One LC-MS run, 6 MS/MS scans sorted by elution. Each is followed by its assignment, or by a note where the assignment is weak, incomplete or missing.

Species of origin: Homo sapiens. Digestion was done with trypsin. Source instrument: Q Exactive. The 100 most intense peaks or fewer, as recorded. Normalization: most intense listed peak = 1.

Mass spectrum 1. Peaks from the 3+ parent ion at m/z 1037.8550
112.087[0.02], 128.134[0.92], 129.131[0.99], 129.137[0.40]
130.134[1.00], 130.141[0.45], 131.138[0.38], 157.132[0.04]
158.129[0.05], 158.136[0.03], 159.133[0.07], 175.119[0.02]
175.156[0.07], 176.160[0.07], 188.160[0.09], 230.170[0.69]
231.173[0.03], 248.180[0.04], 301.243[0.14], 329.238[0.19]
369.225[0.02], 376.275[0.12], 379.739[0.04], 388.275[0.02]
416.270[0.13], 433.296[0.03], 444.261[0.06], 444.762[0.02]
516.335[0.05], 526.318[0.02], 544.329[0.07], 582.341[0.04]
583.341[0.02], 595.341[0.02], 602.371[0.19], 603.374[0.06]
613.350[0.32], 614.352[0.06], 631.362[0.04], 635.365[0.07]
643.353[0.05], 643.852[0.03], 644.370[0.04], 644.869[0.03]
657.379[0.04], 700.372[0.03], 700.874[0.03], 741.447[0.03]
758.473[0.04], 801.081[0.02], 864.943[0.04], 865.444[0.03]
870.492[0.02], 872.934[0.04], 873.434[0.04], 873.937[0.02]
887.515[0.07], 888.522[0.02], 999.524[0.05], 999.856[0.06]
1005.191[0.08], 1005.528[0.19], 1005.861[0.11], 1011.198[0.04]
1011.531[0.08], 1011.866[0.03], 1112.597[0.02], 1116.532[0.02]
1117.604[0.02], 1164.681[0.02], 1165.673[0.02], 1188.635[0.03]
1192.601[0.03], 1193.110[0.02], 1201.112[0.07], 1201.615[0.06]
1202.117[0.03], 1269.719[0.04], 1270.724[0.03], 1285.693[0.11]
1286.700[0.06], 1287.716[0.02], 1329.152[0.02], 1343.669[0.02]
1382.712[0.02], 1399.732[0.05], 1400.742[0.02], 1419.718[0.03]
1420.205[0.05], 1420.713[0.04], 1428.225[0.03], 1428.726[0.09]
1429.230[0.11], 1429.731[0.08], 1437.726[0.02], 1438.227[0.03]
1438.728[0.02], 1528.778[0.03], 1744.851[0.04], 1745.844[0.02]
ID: [+229.1629]-VSQS[+79.9663]PSK[+229.1629]DSEENPATEERPEK[+229.1629]
Chance of being right: 90%
Runners-up: [+229.1629]-VSQSPS[+79.9663]K[+229.1629]DSEENPATEERPEK[+229.1629], probability 10%
The fragments leave the site open.
Chemical formula: C119[13C]12H215N31[15N]3O50P; Protein match: Syntaxin-18 (STX18, Q9P2W9)
Annotated peaks for the leading candidate: 112.09 is Imm-R-NH3; 128.13 is reporter; 129.13 is reporter; 129.14 is reporter; 130.13 is reporter; 130.14 is reporter; 131.14 is reporter; 230.17 is intact tag; 231.17 is intact tag iso1; 301.24 is a1; 329.24 is b1; 376.28 is y1; 379.74 is y4^2+; 388.28 is a2; 416.27 is b2; 444.26 is y5^2+; 444.76 is y5^2+ iso1; 516.34 is a3; 526.32 is b3-H2O; 544.33 is b3; 602.37 is y3; 603.37 is y3 iso1; 613.35 is b4-H3PO4; 614.35 is b4-H3PO4 iso1; 635.37 is b8-H3PO4^2+; 643.35 is y9^2+; 643.85 is y9^2+ iso1; 657.38 is internal PSK[+229.1629]D; 700.37 is y10^2+; 700.87 is y10^2+ iso1; 741.45 is y4-NH3; 758.47 is y4; 864.94 is b12-H3PO4^2+; 865.44 is b12-H3PO4^2+ iso1; 870.49 is y5-NH3; 872.93 is y13^2+; 873.43 is y13^2+ iso1; 873.94 is y13^2+ iso2; 887.52 is y5; 888.52 is y5 iso1; 999.52 is y6-NH3; 1005.19 is prec-H3PO4^3+; 1005.53 is prec-H3PO4^3+ iso1; 1005.86 is prec-H3PO4^3+ iso2; 1117.60 is y7; 1188.64 is y8; 1192.60 is y17-NH3^2+; 1193.11 is y17-NH3^2+ iso1; 1201.11 is y17^2+; 1201.62 is y17^2+ iso1; 1202.12 is y17^2+ iso2; 1269.72 is b8-H3PO4; 1270.72 is b8-H3PO4 iso1; 1285.69 is y9; 1286.70 is y9 iso1; 1382.71 is y10-NH3; 1399.73 is y10; 1400.74 is y10 iso1; 1528.78 is y11; 1744.85 is y13; 1745.84 is y13 iso1

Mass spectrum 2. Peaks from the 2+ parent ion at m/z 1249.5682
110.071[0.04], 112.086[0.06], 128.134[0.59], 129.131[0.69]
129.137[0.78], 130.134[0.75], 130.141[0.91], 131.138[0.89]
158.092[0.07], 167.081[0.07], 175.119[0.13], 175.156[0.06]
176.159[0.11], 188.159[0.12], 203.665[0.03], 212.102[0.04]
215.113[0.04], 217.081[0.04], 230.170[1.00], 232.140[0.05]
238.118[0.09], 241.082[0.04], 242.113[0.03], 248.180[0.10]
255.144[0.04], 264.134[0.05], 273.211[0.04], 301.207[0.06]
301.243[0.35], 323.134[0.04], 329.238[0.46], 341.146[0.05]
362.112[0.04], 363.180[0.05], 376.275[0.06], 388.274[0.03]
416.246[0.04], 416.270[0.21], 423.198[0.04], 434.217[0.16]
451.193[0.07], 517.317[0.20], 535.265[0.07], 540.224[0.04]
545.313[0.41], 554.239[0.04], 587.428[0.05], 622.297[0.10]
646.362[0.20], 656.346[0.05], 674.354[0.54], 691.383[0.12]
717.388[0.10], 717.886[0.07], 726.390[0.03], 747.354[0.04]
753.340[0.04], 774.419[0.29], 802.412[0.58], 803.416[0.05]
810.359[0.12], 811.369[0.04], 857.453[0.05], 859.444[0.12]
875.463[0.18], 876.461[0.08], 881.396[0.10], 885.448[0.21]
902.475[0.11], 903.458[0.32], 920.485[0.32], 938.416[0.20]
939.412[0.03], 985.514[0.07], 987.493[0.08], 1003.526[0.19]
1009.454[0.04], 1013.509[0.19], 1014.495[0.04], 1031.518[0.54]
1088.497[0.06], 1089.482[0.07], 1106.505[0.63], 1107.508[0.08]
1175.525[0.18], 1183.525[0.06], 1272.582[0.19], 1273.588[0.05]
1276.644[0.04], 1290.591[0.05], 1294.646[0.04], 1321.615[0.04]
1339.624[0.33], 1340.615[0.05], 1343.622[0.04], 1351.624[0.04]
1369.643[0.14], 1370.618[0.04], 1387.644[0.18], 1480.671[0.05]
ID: [+229.1629]-VSEEQTQPPS[+79.9663]PAGAGMSTAMGR
Chance of being right: 99%
Chemical formula: C96[13C]4H166N28[15N]O39PS2; Protein match: Gamma-interferon-inducible protein 16 (IFI16, Q16666)
Annotated peaks: 112.09 is Imm-R-NH3; 128.13 is reporter; 129.13 is reporter; 129.14 is reporter; 130.13 is reporter; 130.14 is reporter; 131.14 is reporter; 158.09 is y1-NH3; 175.12 is y1; 215.11 is y2-NH3; 217.08 is internal SE; 230.17 is intact tag; 232.14 is y2; 301.24 is a1; 329.24 is b1; 362.11 is internal PPS[+79.9663]; 363.18 is y3; 388.27 is a2; 416.27 is b2; 434.22 is y4; 517.32 is a3; 535.27 is y5; 545.31 is b3; 622.30 is y6; 646.36 is a4; 656.35 is b4-H2O; 674.35 is b4; 753.34 is y7; 774.42 is a5; 802.41 is b5; 803.42 is b5 iso1; 810.36 is y8; 811.37 is y8 iso1; 875.46 is a6; 876.46 is a6 iso1; 881.40 is y9; 885.45 is b6-H2O; 903.46 is b6; 938.42 is y10; 939.41 is y10 iso1; 1003.53 is a7; 1009.45 is y11; 1013.51 is b7-H2O; 1014.50 is b7-NH3; 1031.52 is b7; 1088.50 is y12-H2O; 1089.48 is y12-NH3; 1106.51 is y12; 1107.51 is y12 iso1; 1175.53 is y13-H3PO4; 1272.58 is y14-H3PO4; 1273.59 is y14-H3PO4 iso1; 1294.65 is b10-H3PO4; 1369.64 is y15-H3PO4

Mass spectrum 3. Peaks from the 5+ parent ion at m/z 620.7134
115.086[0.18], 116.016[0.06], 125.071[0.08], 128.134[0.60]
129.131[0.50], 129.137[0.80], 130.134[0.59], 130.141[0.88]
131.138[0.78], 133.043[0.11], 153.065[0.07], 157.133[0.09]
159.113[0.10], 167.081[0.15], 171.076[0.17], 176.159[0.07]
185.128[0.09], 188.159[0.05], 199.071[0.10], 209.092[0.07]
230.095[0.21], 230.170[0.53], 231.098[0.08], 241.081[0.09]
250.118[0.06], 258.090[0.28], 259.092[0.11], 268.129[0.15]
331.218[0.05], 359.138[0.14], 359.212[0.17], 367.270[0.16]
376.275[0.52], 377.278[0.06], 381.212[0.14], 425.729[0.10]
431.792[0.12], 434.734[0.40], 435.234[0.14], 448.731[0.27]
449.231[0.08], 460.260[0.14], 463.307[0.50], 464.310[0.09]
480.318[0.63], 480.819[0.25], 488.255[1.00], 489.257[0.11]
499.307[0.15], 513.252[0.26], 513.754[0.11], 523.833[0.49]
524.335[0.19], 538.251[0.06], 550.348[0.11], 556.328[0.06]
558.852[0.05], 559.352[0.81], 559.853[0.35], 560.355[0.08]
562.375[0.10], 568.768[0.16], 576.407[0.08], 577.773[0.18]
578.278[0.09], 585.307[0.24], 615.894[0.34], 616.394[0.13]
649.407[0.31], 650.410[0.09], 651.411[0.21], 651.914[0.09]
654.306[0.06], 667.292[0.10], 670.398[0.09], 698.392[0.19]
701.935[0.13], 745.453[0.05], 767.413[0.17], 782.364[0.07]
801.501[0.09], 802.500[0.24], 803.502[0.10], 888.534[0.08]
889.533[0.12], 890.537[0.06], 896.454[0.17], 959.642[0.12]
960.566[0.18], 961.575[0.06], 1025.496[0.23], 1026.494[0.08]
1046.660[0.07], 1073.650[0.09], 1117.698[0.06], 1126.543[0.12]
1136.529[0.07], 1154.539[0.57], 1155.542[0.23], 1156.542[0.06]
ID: [+229.1629]-EEPLS[+79.9663]EEEPC[+57.0215]TSTAIASPEK[+229.1629]K[+229.1629]
Chance of being right: 99%
Chemical formula: C121[13C]12H219N27[15N]3O49PS; Protein match: Nucleolar protein 58 (NOP58, Q9Y2X3)
Annotated peaks: 128.13 is reporter; 129.13 is reporter; 129.14 is reporter; 130.13 is reporter; 130.14 is reporter; 131.14 is reporter; 133.04 is Imm-C(cam); 157.13 is internal AI-CO; 185.13 is internal AI; 230.10 is internal PC[+57.0215]-CO; 230.17 is intact tag; 231.10 is internal EE-CO; 241.08 is internal EE-H2O; 258.09 is internal PC[+57.0215]; 259.09 is internal EE; 331.22 is a1; 359.14 is internal PC[+57.0215]T; 359.21 is b1; 367.27 is y2^2+; 376.28 is y1; 377.28 is y1 iso1; 431.79 is y3^2+; 460.26 is a2; 480.32 is y4^2+; 480.82 is y4^2+ iso1; 488.26 is b2; 489.26 is b2 iso1; 523.83 is y5^2+; 524.34 is y5^2+ iso1; 550.35 is y6-H2O^2+; 559.35 is y6^2+; 559.85 is y6^2+ iso1; 560.36 is y6^2+ iso2; 585.31 is b3; 615.89 is y7^2+; 616.39 is y7^2+ iso1; 651.41 is y8^2+; 651.91 is y8^2+ iso1; 670.40 is a4; 698.39 is b4; 701.94 is y9^2+; 745.45 is y10^2+; 767.41 is b5-H3PO4; 896.45 is b6-H3PO4; 1025.50 is b7-H3PO4; 1026.49 is b7-H3PO4 iso1; 1046.66 is y5; 1117.70 is y6; 1154.54 is b8-H3PO4; 1155.54 is b8-H3PO4 iso1; 1156.54 is b8-H3PO4 iso2

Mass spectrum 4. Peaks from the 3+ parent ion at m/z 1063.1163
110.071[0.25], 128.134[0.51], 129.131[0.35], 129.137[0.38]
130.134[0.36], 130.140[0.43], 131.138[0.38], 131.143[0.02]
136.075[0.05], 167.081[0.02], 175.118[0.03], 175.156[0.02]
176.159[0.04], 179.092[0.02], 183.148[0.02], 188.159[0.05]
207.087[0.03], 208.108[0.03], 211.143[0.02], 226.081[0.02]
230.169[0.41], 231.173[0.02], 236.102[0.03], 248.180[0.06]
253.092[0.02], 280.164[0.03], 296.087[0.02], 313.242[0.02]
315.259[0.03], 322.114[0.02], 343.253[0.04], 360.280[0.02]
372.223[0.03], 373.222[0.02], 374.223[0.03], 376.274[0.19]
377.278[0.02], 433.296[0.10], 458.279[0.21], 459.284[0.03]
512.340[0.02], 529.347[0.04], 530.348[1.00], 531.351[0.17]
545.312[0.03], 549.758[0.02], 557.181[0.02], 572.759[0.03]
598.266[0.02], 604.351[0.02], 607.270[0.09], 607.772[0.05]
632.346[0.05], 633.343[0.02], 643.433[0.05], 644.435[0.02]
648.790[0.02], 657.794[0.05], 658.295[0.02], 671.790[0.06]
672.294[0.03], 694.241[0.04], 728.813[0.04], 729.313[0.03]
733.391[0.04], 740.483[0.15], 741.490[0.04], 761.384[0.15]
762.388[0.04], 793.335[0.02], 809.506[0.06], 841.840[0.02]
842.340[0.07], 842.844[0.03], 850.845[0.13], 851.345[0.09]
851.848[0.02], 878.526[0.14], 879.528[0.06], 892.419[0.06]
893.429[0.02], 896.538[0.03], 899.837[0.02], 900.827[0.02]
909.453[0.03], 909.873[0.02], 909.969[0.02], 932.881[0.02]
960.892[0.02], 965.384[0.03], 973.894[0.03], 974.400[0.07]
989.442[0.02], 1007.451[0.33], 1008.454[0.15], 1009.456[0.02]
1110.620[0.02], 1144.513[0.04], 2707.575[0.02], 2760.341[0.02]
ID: [+229.1629]-LDSSEMDHS[+79.9663]ENEDYTMSS[+79.9663]PLPGK[+229.1629]
Chance of being right: 95%
Chemical formula: C121[13C]8H203N29[15N]2O54P2S2; Protein match: Sister chromatid cohesion protein PDS5 homolog B (PDS5B, Q9NTI5)
Annotated peaks: 110.07 is Imm-H; 128.13 is reporter; 129.13 is reporter; 129.14 is reporter; 130.13 is reporter; 130.14 is reporter; 131.14 is reporter; 131.14 is reporter; 136.08 is Imm-Y; 183.15 is internal PL-CO; 211.14 is internal PL; 230.17 is intact tag; 231.17 is intact tag iso1; 253.09 is internal DH; 315.26 is a1; 343.25 is b1; 376.27 is y1; 377.28 is y1 iso1; 433.30 is y2; 458.28 is b2; 459.28 is b2 iso1; 512.34 is y3-H2O; 530.35 is y3; 531.35 is y3 iso1; 545.31 is b3; 572.76 is b8^2+; 604.35 is a4; 607.27 is b9-H3PO4^2+; 607.77 is b9-H3PO4^2+ iso1; 632.35 is b4; 643.43 is y4; 644.44 is y4 iso1; 671.79 is b10-H3PO4^2+; 672.29 is b10-H3PO4^2+ iso1; 728.81 is b11-H3PO4^2+; 729.31 is b11-H3PO4^2+ iso1; 733.39 is a5; 740.48 is y5; 741.49 is y5 iso1; 761.38 is b5; 762.39 is b5 iso1; 793.34 is b12-H3PO4^2+; 809.51 is y6-H3PO4; 850.85 is b13-H3PO4^2+; 851.35 is b13-H3PO4^2+ iso1; 851.85 is b13-H3PO4^2+ iso2; 892.42 is b6; 893.43 is b6 iso1; 896.54 is y7-H3PO4; 899.84 is b13^2+; 989.44 is b7-H2O; 1007.45 is b7; 1008.45 is b7 iso1; 1009.46 is b7 iso2; 1144.51 is b8

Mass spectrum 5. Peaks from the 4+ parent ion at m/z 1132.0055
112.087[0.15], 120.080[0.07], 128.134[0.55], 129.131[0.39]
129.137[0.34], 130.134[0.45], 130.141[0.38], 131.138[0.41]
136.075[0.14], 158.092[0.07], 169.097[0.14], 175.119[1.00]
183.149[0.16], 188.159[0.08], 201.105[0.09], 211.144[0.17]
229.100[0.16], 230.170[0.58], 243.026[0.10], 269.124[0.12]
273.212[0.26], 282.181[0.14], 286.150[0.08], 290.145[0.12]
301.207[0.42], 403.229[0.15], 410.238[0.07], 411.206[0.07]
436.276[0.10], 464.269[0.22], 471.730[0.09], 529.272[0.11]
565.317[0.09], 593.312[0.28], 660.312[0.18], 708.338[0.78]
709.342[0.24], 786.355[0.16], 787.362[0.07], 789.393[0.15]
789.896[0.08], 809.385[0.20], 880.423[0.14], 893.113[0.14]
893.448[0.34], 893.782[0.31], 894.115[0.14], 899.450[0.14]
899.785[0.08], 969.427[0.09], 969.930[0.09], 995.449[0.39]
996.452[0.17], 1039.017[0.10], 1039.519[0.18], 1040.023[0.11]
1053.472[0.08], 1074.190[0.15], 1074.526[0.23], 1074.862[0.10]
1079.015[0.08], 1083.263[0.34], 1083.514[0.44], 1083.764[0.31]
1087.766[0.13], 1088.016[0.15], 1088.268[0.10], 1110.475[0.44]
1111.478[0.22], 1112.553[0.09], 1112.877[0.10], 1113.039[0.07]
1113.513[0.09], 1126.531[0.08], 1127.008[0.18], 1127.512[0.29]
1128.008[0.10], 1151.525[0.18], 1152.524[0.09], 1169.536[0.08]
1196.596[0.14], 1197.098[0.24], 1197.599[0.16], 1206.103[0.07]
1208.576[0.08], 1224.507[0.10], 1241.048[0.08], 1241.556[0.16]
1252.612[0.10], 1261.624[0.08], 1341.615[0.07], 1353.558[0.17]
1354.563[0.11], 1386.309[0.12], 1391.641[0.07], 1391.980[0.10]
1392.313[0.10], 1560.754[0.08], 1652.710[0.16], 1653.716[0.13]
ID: [+229.1629]-AYEDTADDGGELADERPAFPMVTAPLAQPERGS[+79.9663]MGS[+79.9663]LDR
Chance of being right: 75%
Runners-up: [+229.1629]-AYEDTADDGGELADERPAFPMVT[+79.9663]APLAQPERGSMGS[+79.9663]LDR, probability 20%
The fragments leave the site open.
Protein match: Splicing regulator ARVCF (ARVCF, O00192)
Annotated peaks for the leading candidate: 112.09 is Imm-R-NH3; 120.08 is Imm-F; 128.13 is reporter; 129.13 is reporter; 129.14 is reporter; 130.13 is reporter; 130.14 is reporter; 131.14 is reporter; 136.08 is Imm-Y; 158.09 is y1-NH3; 169.10 is internal PA; 175.12 is y1; 183.15 is internal PL-CO; 201.11 is internal PM-CO; 211.14 is internal PL; 229.10 is internal PM; 230.17 is intact tag; 273.21 is a1; 282.18 is internal APL; 286.15 is internal ER; 290.15 is y2; 301.21 is b1; 403.23 is y3; 410.24 is internal PLAQ; 436.28 is a2; 464.27 is b2; 529.27 is y5-H3PO4; 565.32 is a3; 593.31 is b3; 660.31 is y6-H3PO4; 708.34 is b4; 709.34 is b4 iso1; 809.39 is b5; 880.42 is b6; 969.43 is b16^2+; 969.93 is b16^2+ iso1; 995.45 is b7; 996.45 is b7 iso1; 1053.47 is b18^2+; 1110.48 is b8; 1111.48 is b8 iso1; 1127.01 is b19^2+; 1127.51 is b19^2+ iso1; 1128.01 is b19^2+ iso2; 1224.51 is b10; 1241.05 is b21^2+; 1241.56 is b21^2+ iso1; 1353.56 is b11; 1354.56 is b11 iso1; 1652.71 is b14; 1653.72 is b14 iso1

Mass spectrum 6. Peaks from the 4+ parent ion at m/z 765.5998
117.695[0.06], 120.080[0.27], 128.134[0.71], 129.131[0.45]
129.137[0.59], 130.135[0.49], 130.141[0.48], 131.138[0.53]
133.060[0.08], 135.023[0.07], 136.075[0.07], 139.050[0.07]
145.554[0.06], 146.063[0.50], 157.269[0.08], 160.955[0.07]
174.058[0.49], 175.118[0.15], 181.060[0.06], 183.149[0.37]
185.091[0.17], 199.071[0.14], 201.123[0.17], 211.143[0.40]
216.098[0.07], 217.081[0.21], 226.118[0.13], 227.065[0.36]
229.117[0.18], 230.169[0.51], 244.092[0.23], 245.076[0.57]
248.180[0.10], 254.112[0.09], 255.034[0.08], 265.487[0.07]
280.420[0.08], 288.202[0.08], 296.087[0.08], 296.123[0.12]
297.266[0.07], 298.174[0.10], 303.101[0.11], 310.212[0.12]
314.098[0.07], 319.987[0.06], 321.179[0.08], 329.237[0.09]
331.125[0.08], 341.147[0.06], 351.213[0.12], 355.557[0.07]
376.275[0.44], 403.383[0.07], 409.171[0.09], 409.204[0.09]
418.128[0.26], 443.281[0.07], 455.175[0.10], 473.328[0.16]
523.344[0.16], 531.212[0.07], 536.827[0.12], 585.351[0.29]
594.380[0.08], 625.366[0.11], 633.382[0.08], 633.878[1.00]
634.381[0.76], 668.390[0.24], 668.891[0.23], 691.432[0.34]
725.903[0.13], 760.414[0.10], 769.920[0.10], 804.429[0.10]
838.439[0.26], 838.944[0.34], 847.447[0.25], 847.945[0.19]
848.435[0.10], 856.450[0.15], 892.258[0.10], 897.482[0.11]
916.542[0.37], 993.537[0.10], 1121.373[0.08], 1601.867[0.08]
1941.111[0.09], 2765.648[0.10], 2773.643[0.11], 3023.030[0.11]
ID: [+42.0106]-MEDLDQS[+79.9663]PLVSSSDS[+79.9663]PPRPQPAFK[+229.1629]
Chance of being right: 95%
Chemical formula: C123[13C]4H202N31[15N]O49P2S; Protein match: Reticulon-4 (RTN4, Q9NQC3)
Annotated peaks: 120.08 is Imm-F; 128.13 is reporter; 129.13 is reporter; 129.14 is reporter; 130.14 is reporter; 130.14 is reporter; 131.14 is reporter; 146.06 is a1; 174.06 is b1; 230.17 is intact tag; 303.10 is b2; 310.21 is internal PLV; 351.21 is internal PPR; 376.28 is y1; 418.13 is b3; 523.34 is y2; 531.21 is b4; 536.83 is y7^2+; 585.35 is y8^2+; 594.38 is y3; 625.37 is y9-NH3^2+; 633.88 is y9^2+; 634.38 is y9^2+ iso1; 668.39 is y10-H3PO4^2+; 668.89 is y10-H3PO4^2+ iso1; 691.43 is y4; 725.90 is y11-H3PO4^2+; 856.45 is y14-H3PO4^2+; 916.54 is y6